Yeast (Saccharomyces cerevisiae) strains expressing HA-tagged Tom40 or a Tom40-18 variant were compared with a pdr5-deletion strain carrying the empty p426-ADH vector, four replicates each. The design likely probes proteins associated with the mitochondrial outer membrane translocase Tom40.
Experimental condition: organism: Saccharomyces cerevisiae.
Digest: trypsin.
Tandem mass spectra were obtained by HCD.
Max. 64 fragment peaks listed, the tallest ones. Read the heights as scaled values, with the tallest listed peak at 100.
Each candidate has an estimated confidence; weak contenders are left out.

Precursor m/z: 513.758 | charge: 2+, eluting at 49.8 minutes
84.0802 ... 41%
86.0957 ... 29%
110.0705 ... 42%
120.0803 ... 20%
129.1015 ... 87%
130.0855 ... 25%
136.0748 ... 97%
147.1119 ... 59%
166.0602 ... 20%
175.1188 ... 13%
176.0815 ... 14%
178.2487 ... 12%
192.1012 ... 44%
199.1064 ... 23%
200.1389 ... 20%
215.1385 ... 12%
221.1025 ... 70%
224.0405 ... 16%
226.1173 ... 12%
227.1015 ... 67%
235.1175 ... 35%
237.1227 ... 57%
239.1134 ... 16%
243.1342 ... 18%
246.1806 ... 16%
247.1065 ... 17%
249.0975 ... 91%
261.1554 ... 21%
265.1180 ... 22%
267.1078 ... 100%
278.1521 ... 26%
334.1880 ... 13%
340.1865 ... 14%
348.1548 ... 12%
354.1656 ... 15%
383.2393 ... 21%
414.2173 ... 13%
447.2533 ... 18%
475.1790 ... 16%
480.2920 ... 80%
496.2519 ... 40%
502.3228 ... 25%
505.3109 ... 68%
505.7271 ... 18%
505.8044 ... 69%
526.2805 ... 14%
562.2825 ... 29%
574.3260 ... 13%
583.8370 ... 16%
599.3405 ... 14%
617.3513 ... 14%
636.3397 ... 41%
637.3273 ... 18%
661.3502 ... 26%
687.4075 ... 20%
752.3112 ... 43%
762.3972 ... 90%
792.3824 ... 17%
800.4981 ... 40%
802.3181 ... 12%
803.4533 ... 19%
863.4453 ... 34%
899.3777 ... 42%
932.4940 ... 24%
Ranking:
* YTTVDSVNK [confident]
Molecular formula: C44H71N11O17
Calculated mass: 1025.5029 Da
Explained intensity: 30%
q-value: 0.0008
Neutral mass: 1025.501 Da
Peak annotations:
84.0802 ... 41% [K-NH3 immonium]
86.0957 ... 29% [unknown]
110.0705 ... 42% [unknown]
120.0803 ... 20% [unknown]
129.1015 ... 87% [y(1)-H2O]
130.0855 ... 25% [y(1)-NH3]
136.0748 ... 97% [Y immonium]
147.1119 ... 59% [y(1)]
166.0602 ... 20% [unknown]
175.1188 ... 13% [unknown]
176.0815 ... 14% [unknown]
178.2487 ... 12% [unknown]
192.1012 ... 44% [unknown]
199.1064 ... 23% [unknown]
200.1389 ... 20% [unknown]
215.1385 ... 12% [unknown]
221.1025 ... 70% [unknown]
224.0405 ... 16% [unknown]
226.1173 ... 12% [unknown]
227.1015 ... 67% [unknown]
235.1175 ... 35% [unknown]
237.1227 ... 57% [a(2)]
239.1134 ... 16% [unknown]
243.1342 ... 18% [unknown]
246.1806 ... 16% [unknown]
247.1065 ... 17% [b(2)-H2O]
249.0975 ... 91% [unknown]
261.1554 ... 21% [y(2)]
265.1180 ... 22% [b(2)]
267.1078 ... 100% [unknown]
278.1521 ... 26% [unknown]
334.1880 ... 13% [unknown]
340.1865 ... 14% [unknown]
348.1548 ... 12% [b(3)-H2O]
354.1656 ... 15% [unknown]
383.2393 ... 21% [unknown]
414.2173 ... 13% [unknown]
447.2533 ... 18% [y(4)]
475.1790 ... 16% [unknown]
480.2920 ... 80% [unknown]
496.2519 ... 40% [unknown]
502.3228 ... 25% [unknown]
505.3109 ... 68% [unknown]
505.7271 ... 18% [unknown]
505.8044 ... 69% [unknown]
526.2805 ... 14% [unknown]
562.2825 ... 29% [y(5)]
574.3260 ... 13% [unknown]
583.8370 ... 16% [unknown]
599.3405 ... 14% [unknown]
617.3513 ... 14% [unknown]
636.3397 ... 41% [unknown]
637.3273 ... 18% [unknown]
661.3502 ... 26% [y(6)]
687.4075 ... 20% [unknown]
752.3112 ... 43% [unknown]
762.3972 ... 90% [y(7)]
792.3824 ... 17% [unknown]
800.4981 ... 40% [unknown]
802.3181 ... 12% [unknown]
803.4533 ... 19% [unknown]
863.4453 ... 34% [y(8)]
899.3777 ... 42% [unknown]
932.4940 ... 24% [unknown]
Probable co-eluting peptide: EHPEIESVHPHVK (3+), giving 246.1806 y(2), 267.1078 b(2), 383.2393 y(3), 480.2920 y(4), 617.3513 y(5), 803.4533 y(7), 932.4940 y(8)